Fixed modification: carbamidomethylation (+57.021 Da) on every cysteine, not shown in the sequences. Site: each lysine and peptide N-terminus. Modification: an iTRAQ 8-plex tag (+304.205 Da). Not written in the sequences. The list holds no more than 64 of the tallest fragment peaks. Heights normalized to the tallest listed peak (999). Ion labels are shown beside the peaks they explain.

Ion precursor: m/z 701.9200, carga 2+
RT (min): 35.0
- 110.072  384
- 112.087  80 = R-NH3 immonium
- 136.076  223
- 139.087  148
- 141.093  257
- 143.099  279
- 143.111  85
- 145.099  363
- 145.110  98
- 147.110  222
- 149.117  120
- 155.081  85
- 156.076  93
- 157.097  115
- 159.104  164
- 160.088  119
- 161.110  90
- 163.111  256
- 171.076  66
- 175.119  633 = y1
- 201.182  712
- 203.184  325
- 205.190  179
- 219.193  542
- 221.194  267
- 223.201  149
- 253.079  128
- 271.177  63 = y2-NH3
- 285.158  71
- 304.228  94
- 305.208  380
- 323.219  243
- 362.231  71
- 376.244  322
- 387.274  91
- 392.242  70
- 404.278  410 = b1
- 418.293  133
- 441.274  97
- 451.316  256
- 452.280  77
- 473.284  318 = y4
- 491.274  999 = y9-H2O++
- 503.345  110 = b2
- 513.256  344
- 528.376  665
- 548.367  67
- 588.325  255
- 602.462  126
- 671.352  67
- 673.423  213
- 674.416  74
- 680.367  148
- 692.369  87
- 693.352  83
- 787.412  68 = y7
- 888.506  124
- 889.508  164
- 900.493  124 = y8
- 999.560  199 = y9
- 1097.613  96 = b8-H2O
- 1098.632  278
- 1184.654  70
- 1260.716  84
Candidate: VVLQADGQIR [0.98]
Modified residues: only the fixed ones
Elemental formula: C54[13C]7H107N18[15N]O18
Calculated mass: 1401.8247 Da
Error: +0.6 ppm
Explained intensity: 23%
Source protein: glutamate synthase (NADH) (C7M84_023714, A0A423U330)
Location: 941-950
Organism: Penaeus vannamei
Observed mass: 1401.825 Da

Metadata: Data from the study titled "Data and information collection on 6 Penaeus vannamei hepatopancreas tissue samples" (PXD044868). Sample: Penaeus vannamei. Sample conditions: material: hepatopancreas; treatment: white spot syndrome virus infection; time: 12 h post infection. The protease here was trypsin. Instrument | Q Exactive HF.